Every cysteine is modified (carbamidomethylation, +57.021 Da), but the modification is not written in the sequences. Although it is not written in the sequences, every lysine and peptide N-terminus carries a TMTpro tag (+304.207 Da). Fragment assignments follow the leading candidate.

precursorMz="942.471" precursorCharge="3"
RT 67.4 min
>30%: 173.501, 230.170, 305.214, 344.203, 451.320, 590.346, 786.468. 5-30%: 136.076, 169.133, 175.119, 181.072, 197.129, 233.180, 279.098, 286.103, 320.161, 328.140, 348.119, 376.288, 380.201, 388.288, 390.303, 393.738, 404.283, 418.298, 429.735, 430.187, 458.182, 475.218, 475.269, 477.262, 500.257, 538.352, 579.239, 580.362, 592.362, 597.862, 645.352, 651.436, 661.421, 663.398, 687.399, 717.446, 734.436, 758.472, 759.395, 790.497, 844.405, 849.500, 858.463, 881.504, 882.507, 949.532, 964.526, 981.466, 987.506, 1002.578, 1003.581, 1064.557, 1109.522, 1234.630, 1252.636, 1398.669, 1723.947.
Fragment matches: 175.119 y1+ +R | 500.257 y5+ | 844.405 y8+ +GWT | 981.466 y9+ +H | 1109.522 y10+ +Q | 477.262 b2+ +GD | 645.352 b4+ +PA | 759.395 b5+ +N | 858.463 b6+ +V | 987.506 b7+ +E | 305.214 cleaved tag
Possible identities: {"GDPANVEITELCIQHGWTPGNGR": "90%"}
Chemical formula: C115[13C]7H190N34[15N]2O39S
Calculated monoisotopic mass: 2824.3887 Da
Bonds covered: 10 of 22
Organism: Rattus norvegicus
Observed mass: 2824.391 Da
Order taken from the database: G1-D2, P3-A4, I8-I13, G16-T18, P19-G22

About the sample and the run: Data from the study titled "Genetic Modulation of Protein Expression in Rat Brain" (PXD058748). The sample is from Rattus norvegicus. The sample: material: whole brain. The peptides come from proteins digested with trypsin. These are HCD spectra acquired on Orbitrap Fusion.